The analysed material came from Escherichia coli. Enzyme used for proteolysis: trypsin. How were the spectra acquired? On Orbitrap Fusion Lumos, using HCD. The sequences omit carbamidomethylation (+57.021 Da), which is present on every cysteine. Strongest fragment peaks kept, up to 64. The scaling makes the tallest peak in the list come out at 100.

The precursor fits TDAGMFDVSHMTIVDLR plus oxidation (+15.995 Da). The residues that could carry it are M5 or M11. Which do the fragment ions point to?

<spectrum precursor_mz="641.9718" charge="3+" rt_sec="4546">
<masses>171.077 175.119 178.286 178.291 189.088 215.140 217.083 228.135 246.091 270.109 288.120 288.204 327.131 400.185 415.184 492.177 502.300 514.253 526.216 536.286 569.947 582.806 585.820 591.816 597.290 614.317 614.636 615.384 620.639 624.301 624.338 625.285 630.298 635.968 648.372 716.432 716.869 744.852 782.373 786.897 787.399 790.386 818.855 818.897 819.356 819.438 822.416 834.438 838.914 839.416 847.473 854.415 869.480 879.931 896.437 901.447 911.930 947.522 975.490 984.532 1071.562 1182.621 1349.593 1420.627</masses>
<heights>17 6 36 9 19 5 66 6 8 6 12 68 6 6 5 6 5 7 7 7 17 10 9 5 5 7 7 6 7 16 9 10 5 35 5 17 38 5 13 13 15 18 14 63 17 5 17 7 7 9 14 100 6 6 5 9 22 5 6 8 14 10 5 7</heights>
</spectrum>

The modification is located at M5, i.e. TDAGM[Oxidation]FDVSHMTIVDLR. Judged by y12++ at 716.869, y7+ at 847.473 and y9+ at 1071.562, the fit is to M5 and not to M11.

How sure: almost certain
Peak assignments:
  854.415 y15++
  288.204 y2+
  217.083 b2+
  818.897 y14++
  716.869 y12++
  635.968 precursor-H2O+++
  911.930 y16++
  189.088 a2+
  790.386 y13++
  819.356 b15++ isotope
  569.947 y15+++
  716.432 y6+
  822.416 y15-CH4SO++
  787.399 y14-CH4SO++ isotope
  1071.562 y9+
  818.855 b15++
  847.473 y7+
  786.897 y14-CH4SO++
  288.120 b3+
  585.820 y10++
  984.532 y8+
  536.286 y9++
  620.639 precursor-CH4SO+++
  615.384 y5+
  879.931 y16-CH4SO++
  175.119 y1+
  270.109 b3-H2O+
  492.177 b5+
  327.131 b4-H2O+
  502.300 y4+
  215.140 TI internal